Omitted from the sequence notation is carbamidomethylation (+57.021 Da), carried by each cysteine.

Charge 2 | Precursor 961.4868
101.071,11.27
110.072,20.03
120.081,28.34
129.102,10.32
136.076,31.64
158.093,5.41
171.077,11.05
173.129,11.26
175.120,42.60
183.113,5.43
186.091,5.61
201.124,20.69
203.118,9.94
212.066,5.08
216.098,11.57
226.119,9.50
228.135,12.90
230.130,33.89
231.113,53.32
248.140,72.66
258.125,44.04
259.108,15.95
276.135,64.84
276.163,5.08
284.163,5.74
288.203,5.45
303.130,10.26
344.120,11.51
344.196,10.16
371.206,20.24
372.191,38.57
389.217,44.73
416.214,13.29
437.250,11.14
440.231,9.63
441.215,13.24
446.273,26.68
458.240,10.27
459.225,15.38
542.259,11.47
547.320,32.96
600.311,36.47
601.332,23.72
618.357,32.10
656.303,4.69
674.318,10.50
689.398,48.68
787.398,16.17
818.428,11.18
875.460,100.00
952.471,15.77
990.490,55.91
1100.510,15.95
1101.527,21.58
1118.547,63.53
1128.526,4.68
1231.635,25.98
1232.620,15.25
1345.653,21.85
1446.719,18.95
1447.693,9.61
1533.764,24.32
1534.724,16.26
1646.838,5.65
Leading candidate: QFLSTNLQDGEAATGTLR
Conf.: secure
Modified residues: none
Mass error: +2.6 ppm
Bonds covered: 14 of 17
Organism: Neurospora crassa
Residues the ladder does not order: Q1-F2, T5-N6, G15-T16
Explained peaks:
- y9, 875.460
- a2, 248.140
- b2, 276.135
- y11, 1118.547
- y10, 990.490
- y7, 689.398
- b3, 389.217
- b2-18, 258.125
- y1, 175.120
- b3-17, 372.191
- y5, 547.320
- y6, 618.357
- imm. F, 120.081
- y4, 446.273
- y12, 1231.635
- y15, 1533.764
- y6-17, 601.332
- y11-17, 1101.527
- int LS, 201.124
- b3-18, 371.206
- y14, 1446.719
- b7-17, 787.398
- b2-17, 259.108
- precursor-18^2, 952.471
- b4-17, 459.225
- int LSTN, 416.214
- int NL, 228.135
- int TN, 216.098
- a1, 101.071
- int LS-28, 173.129
- y8, 818.428
- b6-17, 674.318
- b4-18, 458.240
- int STN, 303.130
- y16, 1646.838
- y2, 288.203
- int LS-18, 183.113
- y1-17, 158.093

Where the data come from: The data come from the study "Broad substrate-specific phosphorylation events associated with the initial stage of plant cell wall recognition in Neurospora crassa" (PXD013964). Sample source (organism): Neurospora crassa. The sample: strain: FGSC 2489; genotype: wild type; medium: Vogel's salts, pre-grown on 2% sucrose; treatment: cellobiose; dose: 0.5%; time: 2 minute. For digestion, trypsin was used. The instrument used was Q Exactive.